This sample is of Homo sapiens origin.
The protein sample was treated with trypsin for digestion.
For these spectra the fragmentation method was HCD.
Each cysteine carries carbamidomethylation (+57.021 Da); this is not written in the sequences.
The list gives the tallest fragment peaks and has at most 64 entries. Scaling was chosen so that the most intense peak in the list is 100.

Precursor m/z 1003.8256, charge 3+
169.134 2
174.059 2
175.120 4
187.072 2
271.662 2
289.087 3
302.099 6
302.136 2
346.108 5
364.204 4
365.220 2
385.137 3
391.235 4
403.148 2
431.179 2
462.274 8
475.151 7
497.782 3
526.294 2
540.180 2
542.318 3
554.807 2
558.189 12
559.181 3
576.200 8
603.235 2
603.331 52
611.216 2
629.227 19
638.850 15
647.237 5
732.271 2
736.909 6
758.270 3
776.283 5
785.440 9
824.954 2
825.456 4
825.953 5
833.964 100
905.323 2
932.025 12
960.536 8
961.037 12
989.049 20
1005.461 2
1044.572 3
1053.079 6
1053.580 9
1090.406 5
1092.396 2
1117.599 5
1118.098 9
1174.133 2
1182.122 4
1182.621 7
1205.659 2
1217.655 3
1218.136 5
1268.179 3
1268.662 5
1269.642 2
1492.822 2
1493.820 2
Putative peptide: [Acetyl]-MDGETAEEQGGPVPPPVAPGGPGLGGAPGGRR, 99%
Mods: acetylation on the N-terminus | Molecular formula: C127H201N39O44S | Monoisotopic mass: 3008.4410 Da | Protein: MAP kinase-activated protein kinase 3 (MAPKAPK3, Q16644) | Species: Homo sapiens | Observed mass: 3008.455 Da
Fragment matches: 175.120 = y1 | 542.318 = y5 | 271.662 = y5++ | 364.204 = y8++ | 497.782 = y11++ | 526.294 = y12++ | 554.807 = y13++ | 1205.659 = y14 | 603.331 = y14++ | 638.850 = y15++ | 736.909 = y17++ | 785.440 = y18++ | 833.964 = y19++ | 932.025 = y21++ | 960.536 = y22++ | 989.049 = y23++ | 1053.079 = y24++ | 1117.599 = y25++ | 1182.122 = y26++ | 174.059 = b1 | 289.087 = b2 | 346.108 = b3 | 475.151 = b4 | 576.200 = b5 | 647.237 = b6 | 776.283 = b7 | 905.323 = b8 | 1090.406 = b10 | 825.456 = y19-NH3++ | 1044.572 = y24-NH3++ | 558.189 = b5-H2O | 629.227 = b6-H2O | 758.270 = b7-H2O | 187.072 = GE internal | 302.099 = DGE internal | 302.136 = ETA internal | 365.220 = PPVA internal | 391.235 = PVPP internal | 403.148 = DGET internal | 431.179 = ETAE internal | 462.274 = PPPVA internal | 825.953 = y19-NH3++ isotope | 961.037 = y22++ isotope | 1053.580 = y24++ isotope | 1118.098 = y25++ isotope | 1182.621 = y26++ isotope